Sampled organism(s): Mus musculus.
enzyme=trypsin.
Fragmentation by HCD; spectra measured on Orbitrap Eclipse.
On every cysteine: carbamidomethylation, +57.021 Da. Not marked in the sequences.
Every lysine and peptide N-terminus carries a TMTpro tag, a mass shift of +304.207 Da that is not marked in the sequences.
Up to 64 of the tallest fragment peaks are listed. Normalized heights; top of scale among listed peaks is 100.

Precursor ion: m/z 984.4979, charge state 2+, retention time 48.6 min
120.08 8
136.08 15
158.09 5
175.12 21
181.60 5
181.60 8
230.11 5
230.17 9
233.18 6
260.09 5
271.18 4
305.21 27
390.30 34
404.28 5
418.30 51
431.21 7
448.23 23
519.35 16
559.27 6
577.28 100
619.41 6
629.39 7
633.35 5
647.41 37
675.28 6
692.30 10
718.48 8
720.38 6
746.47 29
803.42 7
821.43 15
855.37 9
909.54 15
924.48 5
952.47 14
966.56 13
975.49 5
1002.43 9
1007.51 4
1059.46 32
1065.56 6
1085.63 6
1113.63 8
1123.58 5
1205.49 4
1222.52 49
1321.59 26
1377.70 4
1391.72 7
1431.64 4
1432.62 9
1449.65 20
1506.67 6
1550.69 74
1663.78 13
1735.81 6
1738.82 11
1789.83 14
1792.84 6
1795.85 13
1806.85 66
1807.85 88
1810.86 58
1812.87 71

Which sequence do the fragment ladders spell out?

A precursor at m/z 984.4979 with charge 2+ means a neutral mass of 1966.981 Da.

y ladder, read from the C-terminal end, beginning with water plus a proton (19.018):
y1 175.12: +156.10 = R
y3 448.23: +273.11 = a gap that may be C(+57.02) + L/I, or S + W (this step gives no order)
y4 577.28: +129.05 = E
y5 692.30: +115.02 = D
y6 855.37: +163.07 = Y
y7 1002.43: +147.06 = F
y8 1059.46: +57.03 = G
y9 1222.52: +163.06 = Y
y10 1321.59: +99.07 = V
y11 1449.65: +128.06 = Q
y12 1550.69: +101.04 = T
Delta (MH+ - last y): 417.30 = L/I with the terminal +304.21

b series from the N-terminal end, starting value H+ (1.007):
b1 418.30: +417.29 = L/I with the terminal +304.21
b2 519.35: +101.05 = T
b3 647.41: +128.06 = Q
b4 746.47: +99.06 = V
b5 909.54: +163.07 = Y
b6 966.56: +57.02 = G
b7 1113.63: +147.07 = F
b9 1391.72: +278.09 = a gap that may be D + Y, or F + M, or M + M(+15.99) (this step gives no order)

Sequence with mass gaps: LTQVYGFYDE[273.11]R. Any L could be I.

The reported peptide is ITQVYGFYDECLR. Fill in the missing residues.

273.11: C[Carbamidomethyl]L, 273.115 by calculation
Peptide mass: 1966.978 Da (calculated).

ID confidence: 99%
Annotation: y1 175.12 | y3 448.23 | y4 577.28 | y5 692.30 | y6 855.37 | y7 1002.43 | y8 1059.46 | y9 1222.52 | y10 1321.59 | y11 1449.65 | y12 1550.69 | b1 418.30 | b2 519.35 | b3 647.41 | b4 746.47 | b5 909.54 | b6 966.56 | b7 1113.63 | b9 1391.72 | y1-NH3 158.09 | y2-NH3 271.18 | y3-NH3 431.21 | y4-H2O 559.27 | y5-NH3 675.28 | y9-NH3 1205.49 | y11-H2O 1431.64 | y11-NH3 1432.62 | b3-H2O 629.39 | b11-NH3 1663.78 | a1 390.30 | a3 619.41 | a4 718.48 | a7 1085.63 | parent-H2O++ 975.49 | internal-TQ 230.11 | immonium F 120.08 | immonium Y 136.08 | whole tag 305.21